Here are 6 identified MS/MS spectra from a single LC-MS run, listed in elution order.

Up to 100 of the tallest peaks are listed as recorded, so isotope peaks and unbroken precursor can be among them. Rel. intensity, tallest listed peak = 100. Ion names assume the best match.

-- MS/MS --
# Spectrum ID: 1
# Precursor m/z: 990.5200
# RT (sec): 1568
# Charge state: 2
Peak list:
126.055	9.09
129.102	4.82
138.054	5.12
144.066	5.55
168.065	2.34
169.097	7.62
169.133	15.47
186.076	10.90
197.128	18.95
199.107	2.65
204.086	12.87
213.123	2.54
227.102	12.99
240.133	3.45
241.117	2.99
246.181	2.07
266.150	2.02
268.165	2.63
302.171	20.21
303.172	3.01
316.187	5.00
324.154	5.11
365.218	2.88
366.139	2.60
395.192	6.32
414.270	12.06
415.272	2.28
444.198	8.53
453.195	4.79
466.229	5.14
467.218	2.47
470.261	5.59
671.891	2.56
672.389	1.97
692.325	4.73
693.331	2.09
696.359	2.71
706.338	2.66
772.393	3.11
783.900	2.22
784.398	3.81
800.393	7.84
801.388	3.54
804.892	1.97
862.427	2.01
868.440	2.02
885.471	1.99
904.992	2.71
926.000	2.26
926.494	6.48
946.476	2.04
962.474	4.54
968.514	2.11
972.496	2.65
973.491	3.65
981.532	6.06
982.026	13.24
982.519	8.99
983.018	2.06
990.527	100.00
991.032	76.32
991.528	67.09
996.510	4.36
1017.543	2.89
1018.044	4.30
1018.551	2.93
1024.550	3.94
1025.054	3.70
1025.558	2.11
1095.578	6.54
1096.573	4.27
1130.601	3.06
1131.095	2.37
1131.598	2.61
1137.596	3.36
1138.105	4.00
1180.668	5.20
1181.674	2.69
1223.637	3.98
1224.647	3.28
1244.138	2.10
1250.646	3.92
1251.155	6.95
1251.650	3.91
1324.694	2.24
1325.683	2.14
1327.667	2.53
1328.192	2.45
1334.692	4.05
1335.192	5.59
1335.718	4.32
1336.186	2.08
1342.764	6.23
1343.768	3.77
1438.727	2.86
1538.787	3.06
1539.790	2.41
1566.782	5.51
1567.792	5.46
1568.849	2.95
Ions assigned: prec²⁺ (990.527) | prec²⁺+i (991.032) | prec²⁺+2i (991.528) | prec-NH3²⁺ (982.026) | y4 (414.270) | prec-NH3²⁺+i (982.519) | b8 (800.393) | b11 (1095.578) | prec-H2O²⁺ (981.532) | b15 (1566.782) | b15+i (1567.792) | y11 (1180.668) | y1-H2O (129.102) | b10 (996.510) | b11+i (1096.573) | b12 (1223.637) | b15²⁺+i (784.398) | b12+i (1224.647) | a8 (772.393) | a15 (1538.787) | b14 (1438.727) | y11+i (1181.674) | int(PAV) (268.165) | a15+i (1539.790) | y4+i (415.272) | y18²⁺ (926.000) | b13 (1324.694) | b15²⁺ (783.900) | a10 (968.514) | y2 (246.181) | prec-NH3²⁺+2i (983.018) | y8-NH3 (868.440) | y8 (885.471)
Interpretation: EGAGERSIPVVQTNQPAVK (probable)

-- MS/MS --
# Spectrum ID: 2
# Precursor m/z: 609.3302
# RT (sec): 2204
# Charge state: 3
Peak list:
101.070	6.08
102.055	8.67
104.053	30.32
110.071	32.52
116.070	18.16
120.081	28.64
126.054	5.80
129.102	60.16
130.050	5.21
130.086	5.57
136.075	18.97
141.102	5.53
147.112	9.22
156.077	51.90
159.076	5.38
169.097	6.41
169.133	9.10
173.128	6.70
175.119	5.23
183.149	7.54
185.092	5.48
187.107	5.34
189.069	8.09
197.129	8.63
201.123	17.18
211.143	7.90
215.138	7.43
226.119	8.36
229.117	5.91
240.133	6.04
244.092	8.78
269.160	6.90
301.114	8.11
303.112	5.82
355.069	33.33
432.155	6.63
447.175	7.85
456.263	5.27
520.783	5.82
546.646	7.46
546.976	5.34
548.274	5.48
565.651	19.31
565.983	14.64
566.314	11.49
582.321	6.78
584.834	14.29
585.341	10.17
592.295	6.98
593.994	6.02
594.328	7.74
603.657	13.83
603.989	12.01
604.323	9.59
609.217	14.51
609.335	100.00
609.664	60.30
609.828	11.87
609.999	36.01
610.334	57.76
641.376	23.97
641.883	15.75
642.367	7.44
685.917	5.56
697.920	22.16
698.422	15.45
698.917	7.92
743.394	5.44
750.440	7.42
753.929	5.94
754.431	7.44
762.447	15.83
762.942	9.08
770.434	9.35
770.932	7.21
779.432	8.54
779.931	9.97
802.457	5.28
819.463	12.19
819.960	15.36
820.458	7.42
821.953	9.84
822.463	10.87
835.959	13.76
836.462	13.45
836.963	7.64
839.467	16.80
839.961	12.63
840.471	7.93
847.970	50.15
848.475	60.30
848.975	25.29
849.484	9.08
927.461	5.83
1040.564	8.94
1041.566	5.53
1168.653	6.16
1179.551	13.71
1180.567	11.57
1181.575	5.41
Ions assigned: y14²⁺+i (848.475) | y1 (156.077) | y14²⁺ (847.970) | imm. H (110.071) | imm. M (104.053) | y14²⁺+2i (848.975) | y10²⁺ (641.376) | y11²⁺ (697.920) | y14³⁺ (565.651) | y14-NH3²⁺ (839.467) | y12²⁺ (762.447) | y10²⁺+i (641.883) | y11²⁺+i (698.422) | y13²⁺+i (819.960) | y14³⁺+i (565.983) | y9²⁺ (584.834) | prec-NH3³⁺ (603.657) | b14²⁺ (835.959) | b14²⁺+i (836.462) | y14-NH3²⁺+i (839.961) | y13²⁺ (819.463) | prec-NH3³⁺+i (603.989) | y14³⁺+2i (566.314) | y9²⁺+i (585.341) | prec-NH3³⁺+2i (604.323) | y12²⁺+i (762.942) | y14²⁺+3i (849.484) | y8 (1040.564) | imm. E (102.055) | int(GNE) (301.114) | b2 (189.069) | y14-NH3²⁺+2i (840.471) | y11²⁺+2i (698.917) | b14²⁺+2i (836.963) | y13³⁺ (546.646) | y12-NH3²⁺+i (754.431) | y13²⁺+2i (820.458) | y2 (269.160) | b4 (432.155) | y9 (1168.653) | y4-NH3²⁺ (240.133) | y12-NH3²⁺ (753.929) | b3 (303.112) | y8²⁺ (520.783) | y8+i (1041.566) | y13³⁺+i (546.976) | y7²⁺ (456.263)
Interpretation: MGNELLKEMKRLNLH (confident)

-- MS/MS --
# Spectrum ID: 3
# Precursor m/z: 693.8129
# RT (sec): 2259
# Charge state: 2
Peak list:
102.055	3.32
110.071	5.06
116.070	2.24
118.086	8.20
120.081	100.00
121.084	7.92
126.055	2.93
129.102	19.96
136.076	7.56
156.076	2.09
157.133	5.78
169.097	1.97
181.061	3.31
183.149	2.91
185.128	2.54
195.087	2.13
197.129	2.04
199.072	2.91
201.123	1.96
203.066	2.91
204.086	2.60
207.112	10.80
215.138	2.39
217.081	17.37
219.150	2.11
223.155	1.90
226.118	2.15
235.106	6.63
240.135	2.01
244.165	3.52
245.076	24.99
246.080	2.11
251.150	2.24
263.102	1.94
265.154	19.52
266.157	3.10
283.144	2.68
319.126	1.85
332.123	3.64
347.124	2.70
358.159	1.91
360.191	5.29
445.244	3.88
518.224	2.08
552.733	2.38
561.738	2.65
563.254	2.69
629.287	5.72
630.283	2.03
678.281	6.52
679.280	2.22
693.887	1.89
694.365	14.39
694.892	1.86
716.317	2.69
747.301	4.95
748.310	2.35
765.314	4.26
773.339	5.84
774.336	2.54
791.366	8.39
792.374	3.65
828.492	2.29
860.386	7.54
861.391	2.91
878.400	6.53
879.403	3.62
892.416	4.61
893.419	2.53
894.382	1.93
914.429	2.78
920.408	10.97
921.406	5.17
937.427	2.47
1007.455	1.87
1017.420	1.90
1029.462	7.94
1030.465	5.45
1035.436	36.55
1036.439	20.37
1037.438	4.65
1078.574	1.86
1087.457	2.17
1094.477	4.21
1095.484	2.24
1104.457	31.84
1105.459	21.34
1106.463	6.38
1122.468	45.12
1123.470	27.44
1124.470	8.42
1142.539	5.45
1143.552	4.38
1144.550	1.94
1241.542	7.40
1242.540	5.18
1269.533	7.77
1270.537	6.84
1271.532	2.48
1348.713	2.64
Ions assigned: imm. F (120.081) | b10 (1122.468) | b9 (1035.436) | b10-H2O (1104.457) | b10+i (1123.470) | b2 (245.076) | b10-H2O+i (1105.459) | b9+i (1036.439) | y2 (265.154) | a2 (217.081) | b8 (920.408) | int(SF-CO) (207.112) | b10+2i (1124.470) | y1 (118.086) | y9 (1029.462) | imm. F+i (121.084) | b11 (1269.533) | a11 (1241.542) | b11+i (1270.537) | int(SF) (235.106) | b10-H2O+2i (1106.463) | b7 (773.339) | b5 (629.287) | y10 (1142.539) | y9+i (1030.465) | a11+i (1242.540) | b8+i (921.406) | b9+2i (1037.438) | a8 (892.416) | y10+i (1143.552) | a10 (1094.477) | imm. E (102.055) | y2+i (266.157) | int(DS) (203.066) | y8 (914.429) | b6 (716.317) | b10²⁺ (561.738) | b7+i (774.336) | a8+i (893.419) | b11+2i (1271.532) | b10-H2O²⁺ (552.733) | a10+i (1095.484) | b2+i (246.080) | b9²⁺ (518.224) | int(FD) (263.102) | y10+2i (1144.550) | b3 (358.159) | b9-H2O (1017.420)
Interpretation: DEIDRSGFDSFV (confident)

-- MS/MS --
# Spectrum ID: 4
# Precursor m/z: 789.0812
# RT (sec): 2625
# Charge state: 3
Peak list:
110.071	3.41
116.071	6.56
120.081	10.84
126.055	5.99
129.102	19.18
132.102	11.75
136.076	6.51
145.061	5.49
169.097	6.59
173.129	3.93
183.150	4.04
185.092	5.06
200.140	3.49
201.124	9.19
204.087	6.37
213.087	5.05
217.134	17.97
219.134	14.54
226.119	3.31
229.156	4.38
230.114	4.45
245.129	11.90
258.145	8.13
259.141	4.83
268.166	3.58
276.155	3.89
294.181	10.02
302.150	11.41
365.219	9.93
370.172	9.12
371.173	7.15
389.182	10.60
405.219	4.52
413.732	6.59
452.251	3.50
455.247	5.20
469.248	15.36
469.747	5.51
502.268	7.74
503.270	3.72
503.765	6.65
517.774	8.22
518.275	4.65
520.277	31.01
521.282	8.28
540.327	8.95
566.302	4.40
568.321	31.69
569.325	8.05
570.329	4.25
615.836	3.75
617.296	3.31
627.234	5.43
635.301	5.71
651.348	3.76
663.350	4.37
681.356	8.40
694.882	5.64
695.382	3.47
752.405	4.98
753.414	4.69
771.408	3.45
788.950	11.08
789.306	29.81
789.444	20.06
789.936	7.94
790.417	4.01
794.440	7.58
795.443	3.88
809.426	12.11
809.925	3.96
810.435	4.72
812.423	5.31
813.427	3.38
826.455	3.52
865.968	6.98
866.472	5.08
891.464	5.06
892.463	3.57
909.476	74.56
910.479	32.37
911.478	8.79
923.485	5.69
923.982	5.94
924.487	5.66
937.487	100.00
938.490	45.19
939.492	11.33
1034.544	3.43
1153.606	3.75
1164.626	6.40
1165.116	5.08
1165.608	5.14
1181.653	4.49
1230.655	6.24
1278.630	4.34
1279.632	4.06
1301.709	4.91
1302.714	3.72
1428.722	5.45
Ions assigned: b9 (937.487) | b9+i (938.490) | b5 (568.321) | y5 (520.277) | int(PF-CO) (217.134) | b4 (469.248) | y2 (219.134) | b8 (809.426) | int(PF) (245.129) | y1 (132.102) | int(PFG) (302.150) | b9+2i (939.492) | imm. F (120.081) | int(PFGS) (389.182) | int(PPV) (294.181) | int(PPVA) (365.219) | y2-H2O (201.124) | int(PSGQ) (370.172) | a5 (540.327) | y5+i (521.282) | b10²⁺ (517.774) | y3-H2O (258.145) | b5+i (569.325) | y5-H2O (502.268) | b17²⁺ (865.968) | b12 (1230.655) | b18²⁺+i (923.982) | y6 (635.301) | b18²⁺ (923.485) | b18²⁺+2i (924.487) | b14²⁺ (694.882) | int(SG) (145.061) | y14 (1428.722) | b17²⁺+i (866.472) | b2 (185.092) | int(DP) (213.087) | b7 (752.405) | b13 (1301.709) | b8+i (810.435) | b7+i (753.414) | b10²⁺+i (518.275) | b8²⁺ (405.219) | int(TQ) (230.114) | b11²⁺ (566.302) | b5+2i (570.329) | y3 (276.155) | b13²⁺ (651.348) | b12²⁺ (615.836) | b13+i (1302.714) | y5-H2O+i (503.270) | int(PVA) (268.166) | int(PPVAS) (452.251) | b14²⁺+i (695.382) | b10 (1034.544) | y6-H2O (617.296) | int(QP) (226.119)
Interpretation: SPRQVPSGQPPVASTQLDPFGSL (confident)

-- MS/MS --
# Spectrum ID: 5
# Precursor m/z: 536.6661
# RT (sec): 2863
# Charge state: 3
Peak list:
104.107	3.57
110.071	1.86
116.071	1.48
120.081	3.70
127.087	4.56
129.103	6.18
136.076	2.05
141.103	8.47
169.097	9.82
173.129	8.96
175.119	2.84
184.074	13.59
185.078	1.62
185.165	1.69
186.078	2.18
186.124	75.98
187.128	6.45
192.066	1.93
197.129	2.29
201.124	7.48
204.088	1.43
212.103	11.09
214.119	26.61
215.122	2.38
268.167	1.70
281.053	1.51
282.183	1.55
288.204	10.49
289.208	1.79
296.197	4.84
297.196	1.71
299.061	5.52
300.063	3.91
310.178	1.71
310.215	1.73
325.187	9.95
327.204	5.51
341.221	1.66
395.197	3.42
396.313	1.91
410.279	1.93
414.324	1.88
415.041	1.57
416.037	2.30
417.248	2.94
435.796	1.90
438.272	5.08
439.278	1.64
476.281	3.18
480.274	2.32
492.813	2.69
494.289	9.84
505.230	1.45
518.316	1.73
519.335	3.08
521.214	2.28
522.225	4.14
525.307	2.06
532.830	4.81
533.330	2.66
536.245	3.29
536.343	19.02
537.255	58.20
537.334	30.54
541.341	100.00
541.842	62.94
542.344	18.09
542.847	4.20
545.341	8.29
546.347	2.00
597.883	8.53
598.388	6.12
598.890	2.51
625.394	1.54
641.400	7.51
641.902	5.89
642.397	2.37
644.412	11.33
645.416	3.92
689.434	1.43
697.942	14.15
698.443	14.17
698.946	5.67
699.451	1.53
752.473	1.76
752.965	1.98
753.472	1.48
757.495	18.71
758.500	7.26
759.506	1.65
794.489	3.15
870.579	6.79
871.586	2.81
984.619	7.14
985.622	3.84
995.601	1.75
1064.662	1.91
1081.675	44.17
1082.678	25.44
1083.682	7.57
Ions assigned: y9²⁺ (541.341) | a2 (186.124) | y9²⁺+i (541.842) | y9 (1081.675) | b2 (214.119) | y9+i (1082.678) | y6 (757.495) | y9²⁺+2i (542.344) | y12²⁺+i (698.443) | y12²⁺ (697.942) | y5 (644.412) | int(PN) (212.103) | y2 (288.204) | int(IPN) (325.187) | int(LS-CO) (173.129) | y10²⁺ (597.883) | y4 (545.341) | y9+2i (1083.682) | y11²⁺ (641.400) | int(LS) (201.124) | y6+i (758.500) | y8 (984.619) | y7 (870.579) | a2+i (187.128) | y10²⁺+i (598.388) | y11²⁺+i (641.902) | y12²⁺+2i (698.946) | b3 (327.204) | int(IPNI) (438.272) | y9-NH3²⁺ (532.830) | y9²⁺+3i (542.847) | y5+i (645.416) | y8+i (985.622) | y3 (417.248) | y1 (175.119) | y7+i (871.586) | y8²⁺ (492.813) | y9-NH3²⁺+i (533.330) | y10²⁺+2i (598.890) | b2+i (215.122) | y4+i (546.347) | y7²⁺ (435.796) | y2+i (289.208) | b3-NH3 (310.178) | int(NIL) (341.221) | y6+2i (759.506) | int(IPNI)+i (439.278) | y12²⁺+3i (699.451) | y12-NH3²⁺ (689.434)
Interpretation: NVLSIPNILVKEIR (confident)

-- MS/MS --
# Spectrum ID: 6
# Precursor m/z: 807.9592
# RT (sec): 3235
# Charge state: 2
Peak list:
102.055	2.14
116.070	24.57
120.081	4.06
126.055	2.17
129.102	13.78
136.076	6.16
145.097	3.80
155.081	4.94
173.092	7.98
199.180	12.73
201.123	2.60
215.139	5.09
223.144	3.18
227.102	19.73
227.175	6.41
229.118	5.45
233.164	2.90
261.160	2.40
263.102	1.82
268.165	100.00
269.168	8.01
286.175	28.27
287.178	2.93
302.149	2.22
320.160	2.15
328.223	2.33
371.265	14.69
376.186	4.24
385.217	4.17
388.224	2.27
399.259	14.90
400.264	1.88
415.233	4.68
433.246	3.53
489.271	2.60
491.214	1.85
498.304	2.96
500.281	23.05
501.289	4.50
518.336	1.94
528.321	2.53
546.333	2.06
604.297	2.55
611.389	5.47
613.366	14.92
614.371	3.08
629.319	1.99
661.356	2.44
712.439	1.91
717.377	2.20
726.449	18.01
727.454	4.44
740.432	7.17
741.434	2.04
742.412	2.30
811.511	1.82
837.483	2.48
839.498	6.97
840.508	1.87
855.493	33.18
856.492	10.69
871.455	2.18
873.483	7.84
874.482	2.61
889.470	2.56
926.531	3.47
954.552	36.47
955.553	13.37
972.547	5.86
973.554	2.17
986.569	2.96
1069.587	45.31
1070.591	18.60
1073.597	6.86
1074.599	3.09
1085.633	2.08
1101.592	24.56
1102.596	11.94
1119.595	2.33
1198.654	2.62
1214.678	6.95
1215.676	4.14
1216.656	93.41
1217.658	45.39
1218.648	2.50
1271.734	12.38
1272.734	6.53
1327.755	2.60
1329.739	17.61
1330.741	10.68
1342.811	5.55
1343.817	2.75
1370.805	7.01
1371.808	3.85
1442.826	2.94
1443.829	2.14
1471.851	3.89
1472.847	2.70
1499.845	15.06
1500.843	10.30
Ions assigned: b3-H2O (268.165) | y10 (1216.656) | y10+i (1217.658) | y9 (1069.587) | y8 (954.552) | y7 (855.493) | b3 (286.175) | y1 (116.070) | y4 (500.281) | y2-H2O (227.102) | y9+i (1070.591) | y6 (726.449) | y11 (1329.739) | b13 (1499.845) | y5 (613.366) | b4 (399.259) | a4 (371.265) | y8+i (955.553) | int(LI-CO) (199.180) | b11 (1271.734) | y7+i (856.492) | y11+i (1330.741) | b13+i (1500.843) | b3-H2O+i (269.168) | b2 (173.092) | b12 (1370.805) | b11+i (1272.734) | int(LI) (227.175) | a12 (1342.811) | int(VE) (229.118) | int(TL) (215.139) | b2-H2O (155.081) | y4+i (501.289) | y6+i (727.454) | int(IFD) (376.186) | int(RVE) (385.217) | imm. F (120.081) | a13 (1471.851) | b12+i (1371.808) | a2 (145.097) | y5+i (614.371) | int(LRVE) (498.304) | y12 (1442.826) | b3+i (287.178) | int(IF-CO) (233.164) | a12+i (1343.817) | a13+i (1472.847) | y10-H2O (1198.654) | int(VE-CO) (201.123) | int(LIFD) (489.271) | b8 (889.470) | b5-H2O (528.321) | y7-H2O (837.483) | b6 (661.356) | int(IF) (261.160) | int(TLI) (328.223) | b7-H2O (742.412) | b8-H2O (871.455) | imm. E (102.055) | y12+i (1443.829) | b5 (546.333) | a5 (518.336) | b4+i (400.264) | int(FDVE) (491.214) | int(FD) (263.102)
Interpretation: ATLIFDVELLRVEP (confident)

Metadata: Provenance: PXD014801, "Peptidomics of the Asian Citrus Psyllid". In terms of species, the sample is from Diaphorina citri. The study develops methods to extract endogenous peptides from the Asian citrus psyllid, the insect vector of the bacteria causing Huanglongbing, and describes its native peptidome with a focus on candidate neuropeptides. Phenol, chloroform/methanol and TCA/acetone extraction methods were compared. No enzymatic digestion preceded the measurement of these peptides. The measurements were made on Orbitrap Fusion Lumos.